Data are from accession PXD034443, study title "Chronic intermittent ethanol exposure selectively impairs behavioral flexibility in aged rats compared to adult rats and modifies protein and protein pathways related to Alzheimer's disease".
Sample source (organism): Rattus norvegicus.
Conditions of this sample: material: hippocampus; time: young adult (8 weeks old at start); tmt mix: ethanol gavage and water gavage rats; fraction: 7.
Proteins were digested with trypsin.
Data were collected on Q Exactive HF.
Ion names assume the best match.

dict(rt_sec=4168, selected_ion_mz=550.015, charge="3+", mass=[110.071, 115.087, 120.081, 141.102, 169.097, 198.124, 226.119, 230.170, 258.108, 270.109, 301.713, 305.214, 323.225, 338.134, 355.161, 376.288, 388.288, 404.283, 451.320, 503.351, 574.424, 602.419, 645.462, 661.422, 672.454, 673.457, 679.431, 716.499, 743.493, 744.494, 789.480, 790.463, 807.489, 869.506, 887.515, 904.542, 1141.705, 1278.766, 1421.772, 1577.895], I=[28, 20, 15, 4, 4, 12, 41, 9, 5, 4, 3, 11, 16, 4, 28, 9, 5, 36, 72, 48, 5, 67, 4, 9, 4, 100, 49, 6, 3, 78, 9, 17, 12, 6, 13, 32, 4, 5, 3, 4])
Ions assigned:
- y1 +K[TMTpro], 451.320
- y3 +EV, 679.431
- y4 +Q, 807.489
- y5 +P, 904.542
- b1 +[TMTpro]-V, 404.283
- b2 +V, 503.351
- b3 +V, 602.419
- b4 +A, 673.457
- b5 +A, 744.494
- y3-H2O, 661.422
- y4-H2O, 789.480
- y4-NH3, 790.463
- y5-NH3, 887.515
- a1, 376.288
- a3, 574.424
- a4, 645.462
- a5, 716.499
- internal AP-CO, 141.102
- internal AP, 169.097
- internal PQ-CO, 198.124
- internal PQ, 226.119
- internal QE, 258.108
- internal PQE, 355.161
- tag ion, 305.214
Ranked matches: {"[TMTpro]-VVVAAPQEVK[TMTpro]": "high"}
Chemical formula: C63[13C]14H132N14[15N]4O20; Theoretical neutral mass: 1647.0216 Da; Matched intensity: 83%; Backbone bonds with an ion: 8 of 9; Residues whose order the peaks leave open: E8-V9